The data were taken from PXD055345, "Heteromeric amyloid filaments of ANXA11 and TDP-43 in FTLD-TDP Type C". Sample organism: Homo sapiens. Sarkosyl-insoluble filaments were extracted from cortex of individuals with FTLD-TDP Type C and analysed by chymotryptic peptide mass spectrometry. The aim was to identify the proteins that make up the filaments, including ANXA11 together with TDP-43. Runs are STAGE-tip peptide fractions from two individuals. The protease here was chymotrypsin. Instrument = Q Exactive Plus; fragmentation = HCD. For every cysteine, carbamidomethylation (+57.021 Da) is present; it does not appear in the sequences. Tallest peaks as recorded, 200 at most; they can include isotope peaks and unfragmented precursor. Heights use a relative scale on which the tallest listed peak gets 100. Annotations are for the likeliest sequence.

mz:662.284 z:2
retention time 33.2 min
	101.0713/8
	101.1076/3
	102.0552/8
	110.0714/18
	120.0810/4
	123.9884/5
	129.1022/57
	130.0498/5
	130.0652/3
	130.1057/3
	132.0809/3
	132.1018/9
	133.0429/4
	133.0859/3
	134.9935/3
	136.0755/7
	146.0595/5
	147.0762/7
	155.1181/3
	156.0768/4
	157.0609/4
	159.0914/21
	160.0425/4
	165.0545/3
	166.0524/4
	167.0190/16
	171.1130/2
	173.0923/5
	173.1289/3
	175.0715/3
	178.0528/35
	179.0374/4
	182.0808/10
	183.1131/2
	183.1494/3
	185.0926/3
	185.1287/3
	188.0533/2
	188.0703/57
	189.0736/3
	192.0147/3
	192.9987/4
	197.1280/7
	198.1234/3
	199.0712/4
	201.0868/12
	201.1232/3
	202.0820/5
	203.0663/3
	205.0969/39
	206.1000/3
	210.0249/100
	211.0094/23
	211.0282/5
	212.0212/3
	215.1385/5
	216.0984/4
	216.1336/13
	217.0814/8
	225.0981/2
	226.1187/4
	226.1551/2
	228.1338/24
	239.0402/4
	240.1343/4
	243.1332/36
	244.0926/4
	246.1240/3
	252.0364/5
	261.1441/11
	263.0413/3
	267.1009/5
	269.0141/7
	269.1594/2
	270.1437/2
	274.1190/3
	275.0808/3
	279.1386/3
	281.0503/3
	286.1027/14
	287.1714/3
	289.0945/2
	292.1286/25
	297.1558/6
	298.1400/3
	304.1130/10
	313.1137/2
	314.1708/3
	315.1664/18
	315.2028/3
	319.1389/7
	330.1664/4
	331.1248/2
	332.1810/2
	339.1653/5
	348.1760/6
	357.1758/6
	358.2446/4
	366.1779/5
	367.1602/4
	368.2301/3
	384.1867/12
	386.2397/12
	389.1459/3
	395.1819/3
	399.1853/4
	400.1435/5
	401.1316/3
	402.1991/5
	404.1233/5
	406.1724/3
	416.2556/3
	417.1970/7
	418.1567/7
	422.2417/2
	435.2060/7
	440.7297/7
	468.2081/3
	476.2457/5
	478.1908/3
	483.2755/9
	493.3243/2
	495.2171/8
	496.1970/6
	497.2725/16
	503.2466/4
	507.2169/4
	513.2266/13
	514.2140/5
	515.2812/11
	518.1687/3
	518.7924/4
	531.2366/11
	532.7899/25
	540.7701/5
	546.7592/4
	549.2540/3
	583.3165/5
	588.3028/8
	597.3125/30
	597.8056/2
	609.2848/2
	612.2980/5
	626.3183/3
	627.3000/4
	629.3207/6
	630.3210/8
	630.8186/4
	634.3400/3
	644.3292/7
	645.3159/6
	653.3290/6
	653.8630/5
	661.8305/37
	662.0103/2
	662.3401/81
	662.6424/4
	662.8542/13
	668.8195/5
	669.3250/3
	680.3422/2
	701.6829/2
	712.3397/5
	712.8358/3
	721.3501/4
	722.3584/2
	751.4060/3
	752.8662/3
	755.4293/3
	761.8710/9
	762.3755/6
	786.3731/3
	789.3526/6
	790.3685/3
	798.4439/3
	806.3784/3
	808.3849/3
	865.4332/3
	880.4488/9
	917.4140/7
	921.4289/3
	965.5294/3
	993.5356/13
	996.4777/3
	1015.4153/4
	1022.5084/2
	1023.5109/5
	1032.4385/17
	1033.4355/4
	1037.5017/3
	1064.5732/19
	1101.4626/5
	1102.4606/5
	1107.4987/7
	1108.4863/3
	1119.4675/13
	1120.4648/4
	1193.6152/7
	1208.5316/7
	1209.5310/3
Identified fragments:
ion	m/z
Imm-Q	101.0713
a1	101.1076
Imm-E	102.0552
Imm-C(cam)	133.0429
Imm-W	159.0914
b2-H2O	198.1234
y1	205.0969
y1 13C	206.1000
b2	216.1336
b3-H2O	269.1594
b3-NH3	270.1437
y2-H2O	274.1190
b3	287.1714
y2	292.1286
b6++	315.1664
a4	358.2446
b4-H2O	368.2301
b4	386.2397
y3-H2O	389.1459
b7++	395.1819
b5-H2O	497.2725
b5	515.2812
b6-NH3	612.2980
b6	629.3207
b7	789.3526
b8	917.4140
b9-NH3	1015.4153
b9	1032.4385
b9 13C	1033.4355
b10-H2O	1101.4626
b10-H2O 13C	1102.4606
b10	1119.4675
b10 13C	1120.4648
Assignment: KSAVENCQDSW [99%]
PTMs: only the fixed ones; Formula: C54H82N16O21S; Theoretical neutral mass: 1322.5561 Da; Share of listed intensity explained: 18%; From protein: 6-phosphogluconate dehydrogenase, decarboxylating (PGD, P52209); Protein's organism: Homo sapiens
Apparently also in the isolation window: KKVHEEEIAEL [z=2] - y1 132.1018, y2 261.1441, y3 332.1810, b4 493.3243, b6 751.4060, b7 880.4488, b8 993.5356, b9 1064.5732, b10 1193.6152